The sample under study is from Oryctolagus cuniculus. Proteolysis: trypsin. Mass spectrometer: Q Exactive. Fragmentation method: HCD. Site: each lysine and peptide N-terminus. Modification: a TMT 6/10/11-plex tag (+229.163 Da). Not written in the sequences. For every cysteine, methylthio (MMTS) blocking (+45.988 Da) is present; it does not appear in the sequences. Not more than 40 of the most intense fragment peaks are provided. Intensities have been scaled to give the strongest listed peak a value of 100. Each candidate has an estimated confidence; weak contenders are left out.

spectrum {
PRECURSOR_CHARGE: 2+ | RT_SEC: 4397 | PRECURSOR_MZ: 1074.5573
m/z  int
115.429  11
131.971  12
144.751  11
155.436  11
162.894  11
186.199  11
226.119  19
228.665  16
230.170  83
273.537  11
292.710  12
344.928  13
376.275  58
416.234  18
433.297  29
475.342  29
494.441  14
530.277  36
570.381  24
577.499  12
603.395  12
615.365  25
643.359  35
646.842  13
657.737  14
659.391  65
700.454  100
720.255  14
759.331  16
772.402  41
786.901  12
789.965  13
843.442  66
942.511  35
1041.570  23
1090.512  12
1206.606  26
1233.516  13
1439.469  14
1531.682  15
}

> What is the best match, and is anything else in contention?
GENLEAVVCEEPQVK
Estimated confidence: very high
Could also be: none

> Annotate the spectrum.
int PQ at 226.119, whole tag at 230.170, y1 at 376.275, b2 at 416.234, y2 at 475.342, b3 at 530.277, y3 at 603.395, a4 at 615.365, b4 at 643.359, y4 at 700.454, b5 at 772.402, b6 at 843.442, b7 at 942.511, b8 at 1041.570, y7-NH3 at 1090.512, y8 at 1206.606